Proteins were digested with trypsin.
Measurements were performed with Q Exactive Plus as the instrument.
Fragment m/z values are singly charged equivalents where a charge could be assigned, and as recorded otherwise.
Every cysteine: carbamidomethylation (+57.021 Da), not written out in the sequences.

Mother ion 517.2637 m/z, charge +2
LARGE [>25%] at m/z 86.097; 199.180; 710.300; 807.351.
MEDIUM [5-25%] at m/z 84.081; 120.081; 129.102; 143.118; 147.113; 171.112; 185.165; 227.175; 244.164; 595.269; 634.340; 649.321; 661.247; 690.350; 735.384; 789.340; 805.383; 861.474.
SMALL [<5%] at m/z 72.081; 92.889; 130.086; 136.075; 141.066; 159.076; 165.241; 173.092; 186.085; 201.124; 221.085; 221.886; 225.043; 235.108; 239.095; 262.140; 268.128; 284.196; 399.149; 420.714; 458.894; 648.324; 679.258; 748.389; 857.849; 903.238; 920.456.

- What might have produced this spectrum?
  LLPGEDFDK
Match confidence: probable, 95%

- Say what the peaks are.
  86.097 is imm L/I, 807.351 is y7, 199.180 is a2, 710.300 is y6, 147.113 is y1, 129.102 is y1-H2O, 789.340 is y7-H2O, 227.175 is b2, 661.247 is int(PGEDFD), 84.081 is imm K-NH3, 120.081 is imm F, 262.140 is y2, 130.086 is y1-NH3, 399.149 is int(PGED)